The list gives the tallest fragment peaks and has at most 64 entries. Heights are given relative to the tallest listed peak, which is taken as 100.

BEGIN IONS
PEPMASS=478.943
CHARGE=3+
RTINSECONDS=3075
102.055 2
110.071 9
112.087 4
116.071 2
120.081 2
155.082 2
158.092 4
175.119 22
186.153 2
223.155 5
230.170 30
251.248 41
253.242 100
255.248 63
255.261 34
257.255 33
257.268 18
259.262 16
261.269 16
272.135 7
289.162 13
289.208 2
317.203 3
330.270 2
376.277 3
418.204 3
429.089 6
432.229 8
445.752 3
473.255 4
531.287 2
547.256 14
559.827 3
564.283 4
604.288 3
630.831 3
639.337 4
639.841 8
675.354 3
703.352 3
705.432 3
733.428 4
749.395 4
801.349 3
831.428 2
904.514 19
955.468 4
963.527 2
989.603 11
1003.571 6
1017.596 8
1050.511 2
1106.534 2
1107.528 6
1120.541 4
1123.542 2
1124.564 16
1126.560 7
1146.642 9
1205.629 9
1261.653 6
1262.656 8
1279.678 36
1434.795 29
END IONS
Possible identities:
- [TMT6plex]-SDDK[TMT6plex]LENR (prob. 90%)
Modified residues: a TMT 6/10/11-plex tag on the N-terminus and a TMT 6/10/11-plex tag on K4
Elemental formula: C54[13C]8H105N15[15N]2O21
Neutral mass: 1433.807 Da
Order taken from the database: none
Peak identities: 230.17 -> intact tag | 1434.80 -> precursor | 175.12 -> y1 | 904.51 -> b4 | 547.26 -> b3 | 289.16 -> y2 | 989.60 -> a5 | 1146.64 -> b6 | 432.23 -> b2 | 1017.60 -> b5 | 272.14 -> y2-NH3 | 1003.57 -> y6 | 112.09 -> imm R-NH3 | 158.09 -> y1-NH3 | 317.20 -> b1 | 418.20 -> y3 | 289.21 -> a1 | 531.29 -> y4 | 102.06 -> imm E

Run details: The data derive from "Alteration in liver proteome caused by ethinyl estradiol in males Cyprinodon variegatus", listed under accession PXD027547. Sample origin: Cyprinodon variegatus. The sample: run type: fraction series; material: liver; sex: male; TMT mix: 5 ethinyl estradiol 100 ng/L pools and 5 solvent control (DMSO) pools; time: 7 days exposure. The proteins underwent trypsin digestion. The mass spectrometer used for acquisition was LTQ Orbitrap Elite.